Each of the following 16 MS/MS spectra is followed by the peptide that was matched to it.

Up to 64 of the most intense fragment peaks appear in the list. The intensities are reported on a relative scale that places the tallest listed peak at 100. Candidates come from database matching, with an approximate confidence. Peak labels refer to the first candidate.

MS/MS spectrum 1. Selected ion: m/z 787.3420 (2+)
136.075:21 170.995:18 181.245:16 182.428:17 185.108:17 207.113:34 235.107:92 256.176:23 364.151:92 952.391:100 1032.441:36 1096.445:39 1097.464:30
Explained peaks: 952.391 is y8+, 1096.445 is y10+ +GS, 235.107 is b2+ +YA, 364.151 is b3+ +E, 207.113 is a2+, 136.075 is immonium Y
Best match: YAEIGSPDSTEEM[Oxidation]K via the M+1 peak (confidence 0.85)
Elemental formula: C65H101N15O28S
Stretches of unproven order: Y1-A2, G5-S6, P7-K14

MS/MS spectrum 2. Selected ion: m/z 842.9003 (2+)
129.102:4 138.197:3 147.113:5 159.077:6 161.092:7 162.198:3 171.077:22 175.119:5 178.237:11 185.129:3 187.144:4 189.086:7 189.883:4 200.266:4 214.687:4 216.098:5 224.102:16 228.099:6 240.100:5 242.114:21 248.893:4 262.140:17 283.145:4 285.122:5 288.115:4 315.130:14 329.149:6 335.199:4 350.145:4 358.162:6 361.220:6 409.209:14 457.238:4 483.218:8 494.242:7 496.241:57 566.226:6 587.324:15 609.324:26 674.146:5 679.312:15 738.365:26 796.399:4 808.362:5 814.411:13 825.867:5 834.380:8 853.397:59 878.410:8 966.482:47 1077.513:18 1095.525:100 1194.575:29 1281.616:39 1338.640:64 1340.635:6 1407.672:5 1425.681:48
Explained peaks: 147.113 is y1+ +K, 262.140 is y2+ +D, 409.209 is y3+ +F, 496.241 is y4+ +S, 609.324 is y5+ +L, 738.365 is y6+ +E, 853.397 is y7+ +D, 966.482 is y8+ +L, 1095.525 is y9+ +E, 1194.575 is y10+ +V, 1281.616 is y11+ +S, 1338.640 is y12+ +G, 1425.681 is y13+ +S, 159.077 is b2+ +AS, 129.102 is y1-H2O+, 1077.513 is y9-H2O+, 1407.672 is y13-H2O+, 242.114 is b3-H2O+, 329.149 is b4-H2O+, 834.380 is precursor-NH3++, 161.092 is int(ST-CO), 171.077 is int(ST-H2O), 189.086 is int(ST), 358.162 is int(ELD)
Best match: ASTSGSVELDELSFDK (confidence 0.99)
Elemental formula: C71H113N17O30
Stretches of unproven order: A1-S2

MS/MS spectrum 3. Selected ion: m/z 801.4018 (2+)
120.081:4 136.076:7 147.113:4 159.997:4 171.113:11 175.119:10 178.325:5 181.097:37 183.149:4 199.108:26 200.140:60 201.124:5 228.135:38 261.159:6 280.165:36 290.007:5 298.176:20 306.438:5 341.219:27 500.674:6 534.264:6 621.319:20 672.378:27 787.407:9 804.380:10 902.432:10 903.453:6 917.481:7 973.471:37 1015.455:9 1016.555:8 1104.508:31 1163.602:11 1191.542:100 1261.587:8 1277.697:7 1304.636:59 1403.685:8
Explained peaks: 175.119 is y1+ +R, 672.378 is y6+, 787.407 is y7+ +D, 902.432 is y8+ +D, 973.471 is y9+ +A, 1104.508 is y10+ +M, 1191.542 is y11+ +S, 1304.636 is y12+ +L, 1403.685 is y13+ +V, 199.108 is b2+ +PT, 298.176 is b3+ +V, 181.097 is b2-H2O+, 280.165 is b3-H2O+, 171.113 is a2+, 201.124 is int(TV)
Best match: PTVLSMADDNVANVR (confidence 0.99)
Elemental formula: C66H112N20O24S
Stretches of unproven order: P1-T2, N10-V14

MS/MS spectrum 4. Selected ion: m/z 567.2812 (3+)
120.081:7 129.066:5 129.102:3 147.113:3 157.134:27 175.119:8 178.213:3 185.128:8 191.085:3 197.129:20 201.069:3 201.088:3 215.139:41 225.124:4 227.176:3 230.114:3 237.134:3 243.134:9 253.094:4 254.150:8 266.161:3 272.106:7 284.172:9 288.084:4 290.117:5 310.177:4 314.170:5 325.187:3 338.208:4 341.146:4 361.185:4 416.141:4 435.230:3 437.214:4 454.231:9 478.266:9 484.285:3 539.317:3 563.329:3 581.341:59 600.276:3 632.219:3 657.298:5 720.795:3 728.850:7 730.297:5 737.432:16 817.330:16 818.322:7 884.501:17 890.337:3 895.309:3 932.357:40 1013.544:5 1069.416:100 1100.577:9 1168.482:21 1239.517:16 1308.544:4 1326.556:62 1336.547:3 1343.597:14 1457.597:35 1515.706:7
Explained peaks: 147.113 is y1+ +K, 284.172 is y2+ +H, 484.285 is y4+ +SI, 581.341 is y5+ +P, 737.432 is y7+ +GV, 884.501 is y8+ +F, 1013.544 is y9+ +E, 1100.577 is y10+ +S, 1515.706 is y14+, 185.128 is b2+ +AL, 129.102 is y1-H2O+, 266.161 is y2-H2O+, 563.329 is y5-H2O+, 157.134 is a2+, 254.150 is int(GVP), 288.084 is int(N[Deamidated]GD), 416.141 is int(N[Deamidated]GDQ), 120.081 is immonium F
Best match: ALN[Deamidated]GDQSEFGVPSIHK (confidence 0.85)
Elemental formula: C74H114N20O26
Stretches of unproven order: A1-L2, N3-Q6, G10-V11, S13-I14

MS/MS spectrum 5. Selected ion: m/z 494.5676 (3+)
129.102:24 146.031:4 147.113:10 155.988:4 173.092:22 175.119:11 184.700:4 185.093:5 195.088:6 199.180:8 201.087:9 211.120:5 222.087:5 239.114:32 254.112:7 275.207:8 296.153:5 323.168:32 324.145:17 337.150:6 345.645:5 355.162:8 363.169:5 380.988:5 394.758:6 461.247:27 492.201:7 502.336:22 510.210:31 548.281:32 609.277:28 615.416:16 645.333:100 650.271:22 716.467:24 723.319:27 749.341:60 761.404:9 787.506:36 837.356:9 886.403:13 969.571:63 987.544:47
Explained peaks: 175.119 is y1+ +R, 461.247 is y4+ +SQA, 548.281 is y5+ +S, 645.333 is y6+ +P, 323.168 is y6++, 324.145 is b2+ +HW, 510.210 is b4+ +N[Deamidated]A, 609.277 is b5+ +V, 723.319 is b6+ +N, 837.356 is b7+ +N, 492.201 is b4-H2O+, 296.153 is a2+
Best match: HWN[Deamidated]AVNNPSSQAR (confidence 0.98)
Elemental formula: C62H92N22O21
Stretches of unproven order: H1-W2, N3-A4, S10-A12

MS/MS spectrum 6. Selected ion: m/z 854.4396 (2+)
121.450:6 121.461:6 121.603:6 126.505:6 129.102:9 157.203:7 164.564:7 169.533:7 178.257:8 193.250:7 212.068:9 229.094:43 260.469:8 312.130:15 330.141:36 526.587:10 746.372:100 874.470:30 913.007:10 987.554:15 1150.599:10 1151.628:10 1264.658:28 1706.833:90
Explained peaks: 746.372 is y7+, 874.470 is y8+ +K, 987.554 is y9+ +I, 1150.599 is y10+ +Y, 1264.658 is y11+ +N, 229.094 is b2+ +NN, 330.141 is b3+ +T, 129.102 is y1-H2O+, 212.068 is b2-NH3+, 312.130 is b3-H2O+
Best match: NNTLNYIKPENTSAK via the M+1 peak (confidence 0.99)
Elemental formula: C73H119N21O26
Stretches of unproven order: P9-K15

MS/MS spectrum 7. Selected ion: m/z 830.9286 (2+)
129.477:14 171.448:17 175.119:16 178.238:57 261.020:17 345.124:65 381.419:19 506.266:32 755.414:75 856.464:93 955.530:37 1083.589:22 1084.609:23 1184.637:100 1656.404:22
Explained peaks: 175.119 is y1+ +R, 755.414 is y6+, 856.464 is y7+ +T, 955.530 is y8+ +V, 1083.589 is y9+ +Q, 1184.637 is y10+ +T, 345.124 is b3-H2O+
Best match: C[Carbamidomethyl]TTITQVTPNQLQR via the M+1 peak (confidence 0.90)
Elemental formula: C68H118N22O24S
Stretches of unproven order: C1-I4, P9-Q13

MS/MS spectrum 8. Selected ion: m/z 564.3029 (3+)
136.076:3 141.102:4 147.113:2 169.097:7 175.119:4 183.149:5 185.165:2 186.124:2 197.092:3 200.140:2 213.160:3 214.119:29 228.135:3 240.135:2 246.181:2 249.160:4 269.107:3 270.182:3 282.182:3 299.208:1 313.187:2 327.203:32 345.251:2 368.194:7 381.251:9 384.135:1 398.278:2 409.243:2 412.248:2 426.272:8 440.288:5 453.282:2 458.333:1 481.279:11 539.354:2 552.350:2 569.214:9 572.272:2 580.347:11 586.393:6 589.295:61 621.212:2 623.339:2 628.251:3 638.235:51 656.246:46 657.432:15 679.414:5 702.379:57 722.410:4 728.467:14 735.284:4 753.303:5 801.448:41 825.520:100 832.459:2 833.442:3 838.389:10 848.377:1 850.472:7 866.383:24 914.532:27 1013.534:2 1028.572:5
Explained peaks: 147.113 is y1+ +K, 246.181 is y2+ +V, 345.251 is y3+ +V, 458.333 is y4+ +I, 586.393 is y6+ +GA, 657.432 is y7+ +A, 728.467 is y8+ +A, 825.520 is y9+ +P, 269.107 is b2+ +HM, 384.135 is b3+ +N[Deamidated], 569.214 is b5+ +GQ, 656.246 is b6+ +S, 753.303 is b7+ +P, 866.383 is b8+ +I, 638.235 is b6-H2O+, 735.284 is b7-H2O+, 848.377 is b8-H2O+, 628.251 is a6+, 838.389 is a8+, 141.102 is int(PA-CO), 169.097 is int(PA), 185.165 is int(IV-CO), 213.160 is int(IV), 240.135 is int(PAA), 282.182 is int(IPA), 313.187 is int(AGAI), 368.194 is int(PAAGA), 481.279 is int(PAAGAI)
Best match: HMN[Deamidated]GQSPIPAAGAIVVK (confidence 0.98)
Elemental formula: C74H123N21O22S
Stretches of unproven order: H1-M2, G4-Q5, G12-A13

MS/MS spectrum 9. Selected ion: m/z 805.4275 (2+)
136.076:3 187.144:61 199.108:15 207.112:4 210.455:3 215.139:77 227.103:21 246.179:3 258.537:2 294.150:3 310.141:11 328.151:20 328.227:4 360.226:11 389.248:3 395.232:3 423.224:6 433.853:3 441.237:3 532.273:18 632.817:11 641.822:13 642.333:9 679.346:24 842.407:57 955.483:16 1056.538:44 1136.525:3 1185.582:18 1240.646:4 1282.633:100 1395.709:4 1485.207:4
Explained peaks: 246.179 is y2+ +VK, 360.226 is y3+ +N, 532.273 is y5+ +GN[Deamidated], 679.346 is y6+ +F, 842.407 is y7+ +Y, 955.483 is y8+ +I, 1056.538 is y9+ +T, 1185.582 is y10+ +E, 1282.633 is y11+ +P, 641.822 is y11++, 1395.709 is y12+ +L, 215.139 is b2+ +TL, 328.227 is b3+ +L, 632.817 is y11-H2O++, 187.144 is a2+, 199.108 is int(PE-CO), 227.103 is int(PE), 310.141 is int(PET-H2O), 328.151 is int(PET), 441.237 is int(LPET), 136.076 is immonium Y
Best match: TLLPETIYFGN[Deamidated]NVK (confidence 0.95)
Elemental formula: C75H116N16O23
Stretches of unproven order: T1-L2, G10-N11, V13-K14

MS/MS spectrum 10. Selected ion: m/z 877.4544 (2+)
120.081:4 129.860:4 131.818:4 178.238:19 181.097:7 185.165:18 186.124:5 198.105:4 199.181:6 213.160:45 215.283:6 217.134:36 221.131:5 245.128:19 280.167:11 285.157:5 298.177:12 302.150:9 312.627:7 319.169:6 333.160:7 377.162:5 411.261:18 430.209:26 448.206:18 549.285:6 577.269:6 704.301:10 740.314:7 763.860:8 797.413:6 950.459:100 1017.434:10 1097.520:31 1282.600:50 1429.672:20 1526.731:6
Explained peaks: 448.206 is y4+, 740.314 is y6+ +YE, 950.459 is y8+ +PL, 1097.520 is y9+ +F, 1282.600 is y11+ +GQ, 1429.672 is y12+ +F, 1526.731 is y13+ +P, 763.860 is y13++, 199.181 is a2+, 217.134 is int(PF-CO), 245.128 is int(PF), 302.150 is int(PFG), 333.160 is int(FGQ), 430.209 is int(PFGQ), 120.081 is immonium F
Best match: ILPFGQFPLYEEGDK via the M+1 peak (confidence 0.90)
Elemental formula: C84H121N17O24
Stretches of unproven order: G5-Q6, P8-L9, Y10-E11, E12-K15

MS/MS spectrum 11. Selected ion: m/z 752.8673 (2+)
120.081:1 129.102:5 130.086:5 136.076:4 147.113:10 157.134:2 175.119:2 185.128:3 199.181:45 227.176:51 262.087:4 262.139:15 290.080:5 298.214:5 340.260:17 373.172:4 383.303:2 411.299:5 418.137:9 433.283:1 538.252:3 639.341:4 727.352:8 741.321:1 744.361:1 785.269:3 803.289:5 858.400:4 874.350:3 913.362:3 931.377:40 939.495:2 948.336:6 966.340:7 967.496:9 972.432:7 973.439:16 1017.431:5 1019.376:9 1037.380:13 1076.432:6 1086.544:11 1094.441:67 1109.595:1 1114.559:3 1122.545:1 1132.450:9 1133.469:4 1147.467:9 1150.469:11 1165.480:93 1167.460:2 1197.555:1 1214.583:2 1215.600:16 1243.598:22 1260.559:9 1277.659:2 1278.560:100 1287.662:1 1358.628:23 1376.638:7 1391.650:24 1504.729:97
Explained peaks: 147.113 is y1+ +K, 262.139 is y2+ +D, 538.252 is y4+ +FE, 874.350 is y7+ +GQE[Cation:Na], 931.377 is y8+ +G, 1094.441 is y9+ +Y, 1165.480 is y10+ +A, 1278.560 is y11+ +L, 1391.650 is y12+ +L, 227.176 is b2+ +LL, 340.260 is b3+ +L, 411.299 is b4+ +A, 967.496 is b9+, 1114.559 is b10+ +F, 1243.598 is b11+ +E, 1358.628 is b12+ +D, 129.102 is y1-H2O+, 130.086 is y1-NH3+, 373.172 is y3-H2O+, 913.362 is y8-H2O+, 1076.432 is y9-H2O+, 1147.467 is y10-H2O+, 1260.559 is y11-H2O+, 199.181 is a2+, 383.303 is a4+, 939.495 is a9+, 1215.600 is a11+, 744.361 is precursor-NH3++, 1504.729 is precursor+, 157.134 is int(LA-CO), 185.128 is int(LA), 298.214 is int(LLA), 120.081 is immonium F, 136.076 is immonium Y
Best match: LLLAYGGQEFEDK + a sodium ion in place of a proton (+21.982 Da) (site open) (confidence 0.90)

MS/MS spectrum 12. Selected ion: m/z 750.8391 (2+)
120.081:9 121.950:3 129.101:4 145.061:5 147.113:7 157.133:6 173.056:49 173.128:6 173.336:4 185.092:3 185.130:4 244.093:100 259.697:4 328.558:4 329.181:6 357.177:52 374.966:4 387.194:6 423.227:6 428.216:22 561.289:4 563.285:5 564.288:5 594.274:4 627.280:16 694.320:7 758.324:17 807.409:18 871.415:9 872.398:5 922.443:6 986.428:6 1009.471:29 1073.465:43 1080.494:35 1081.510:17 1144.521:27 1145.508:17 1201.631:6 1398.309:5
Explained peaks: 147.113 is y1+ +K, 423.227 is y3+ +FE, 627.280 is y5+ +GM[Oxidation], 758.324 is y6+ +M, 871.415 is y7+ +L, 986.428 is y8+ +D, 1073.465 is y9+ +S, 1144.521 is y10+ +A, 173.056 is b1+ +[Carbamyl]-E, 244.093 is b2+ +A, 357.177 is b3+ +L, 428.216 is b4+ +A, 129.101 is y1-H2O+, 563.285 is y5-CH4SO+, 694.320 is y6-CH4SO+, 807.409 is y7-CH4SO+, 1009.471 is y9-CH4SO+, 145.061 is a1+, 329.181 is a3+, 157.133 is int(AL-CO), 185.130 is int(AL), 120.081 is immonium F
Best match: [Carbamyl]-EALASDLMGM[Oxidation]FEK (confidence 0.90)
Elemental formula: C63H101N15O23S2
Stretches of unproven order: G9-M10, F11-E12

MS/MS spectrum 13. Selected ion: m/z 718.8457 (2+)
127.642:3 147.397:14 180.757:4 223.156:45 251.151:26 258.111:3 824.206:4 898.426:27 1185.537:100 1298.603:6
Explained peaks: 898.426 is y8+, 1185.537 is y11+ +GET, 1298.603 is y12+ +I, 251.151 is b2+ +HI, 223.156 is a2+
Best match: HIGETPSYSTTSR via the M+1 peak (confidence 0.90)
Elemental formula: C60H94N18O23
Stretches of unproven order: G3-T5, P6-R13

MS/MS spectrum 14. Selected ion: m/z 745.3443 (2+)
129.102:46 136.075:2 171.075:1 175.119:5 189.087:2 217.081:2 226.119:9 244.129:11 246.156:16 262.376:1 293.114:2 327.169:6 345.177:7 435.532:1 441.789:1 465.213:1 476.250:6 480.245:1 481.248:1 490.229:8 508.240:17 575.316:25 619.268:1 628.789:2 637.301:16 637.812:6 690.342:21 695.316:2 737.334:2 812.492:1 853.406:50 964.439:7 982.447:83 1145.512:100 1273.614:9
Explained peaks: 175.119 is y1+ +R, 246.156 is y2+ +A, 476.250 is y4+ +TE, 575.316 is y5+ +V, 690.342 is y6+ +D, 853.406 is y7+ +Y, 982.447 is y8+ +E, 1145.512 is y9+ +Y, 1273.614 is y10+ +K, 637.301 is y10++, 217.081 is b2+ +TD, 345.177 is b3+ +K, 508.240 is b4+ +Y, 964.439 is y8-H2O+, 628.789 is y10-NH3++, 327.169 is b3-H2O+, 490.229 is b4-H2O+, 619.268 is b5-H2O+, 189.087 is a2+, 480.245 is a4+, 244.129 is int(DK), 293.114 is int(YE), 136.075 is immonium Y
Best match: TDKYEYDVTEAR (confidence 0.99)
Elemental formula: C64H96N16O25
Stretches of unproven order: T1-D2, T9-E10

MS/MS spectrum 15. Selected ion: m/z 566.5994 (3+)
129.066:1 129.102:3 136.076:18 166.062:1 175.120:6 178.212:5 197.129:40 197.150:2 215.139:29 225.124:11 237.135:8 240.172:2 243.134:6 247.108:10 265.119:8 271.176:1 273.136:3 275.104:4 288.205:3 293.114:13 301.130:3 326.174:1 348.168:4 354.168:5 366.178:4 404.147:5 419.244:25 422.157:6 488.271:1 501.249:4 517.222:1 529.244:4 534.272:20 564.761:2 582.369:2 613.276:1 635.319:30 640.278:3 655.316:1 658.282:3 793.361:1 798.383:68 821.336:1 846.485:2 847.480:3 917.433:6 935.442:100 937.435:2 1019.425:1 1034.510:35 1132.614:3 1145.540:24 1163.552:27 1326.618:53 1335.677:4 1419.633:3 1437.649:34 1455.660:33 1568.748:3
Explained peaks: 175.120 is y1+ +R, 288.205 is y2+ +I, 419.244 is y3+ +M, 534.272 is y4+ +N[Deamidated], 635.319 is y5+ +T, 798.383 is y6+ +Y, 935.442 is y7+ +H, 1034.510 is y8+ +V, 1163.552 is y9+ +E, 1326.618 is y10+ +Y, 1455.660 is y11+ +E, 1568.748 is y12+ +L, 243.134 is b2+ +EL, 640.278 is b10++, 271.176 is y2-NH3+, 917.433 is y7-H2O+, 1145.540 is y9-H2O+, 1437.649 is y11-H2O+, 225.124 is b2-H2O+, 354.168 is b3-H2O+, 215.139 is a2+, 237.135 is int(VH), 247.108 is int(YT-H2O), 265.119 is int(YT), 273.136 is int(HY-CO), 275.104 is int(EY-H2O), 293.114 is int(EY), 301.130 is int(HY), 348.168 is int(EVH-H2O), 366.178 is int(EVH), 404.147 is int(EYE-H2O), 422.157 is int(EYE), 501.249 is int(VHYT), 529.244 is int(YEVH), 136.076 is immonium Y
Best match: ELEYEVHYTN[Deamidated]MIR (confidence 0.99)
Elemental formula: C75H112N18O25S
Stretches of unproven order: none

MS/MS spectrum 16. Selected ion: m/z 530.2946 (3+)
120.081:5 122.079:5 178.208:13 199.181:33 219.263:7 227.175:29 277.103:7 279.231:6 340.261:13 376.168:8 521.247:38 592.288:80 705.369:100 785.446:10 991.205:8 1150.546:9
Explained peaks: 521.247 is y3+ +QW[Dioxidation]R, 592.288 is y4+ +A, 705.369 is y5+ +L, 1150.546 is y10+, 227.175 is b2+ +IL, 340.261 is b3+ +L, 785.446 is b8+, 376.168 is y2-NH3+, 199.181 is a2+
Best match: ILLVSSDGVLAQW[Dioxidation]R (confidence 0.85)
Elemental formula: C71H117N19O22
Stretches of unproven order: S5-G8, Q12-R14

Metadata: The study covers Spodoptera frugiperda and Trichoplusia ni. Protease for the digest: trypsin. Peaks come from MaxQuant's processed lists, in which most multiply charged fragments are given as 1+.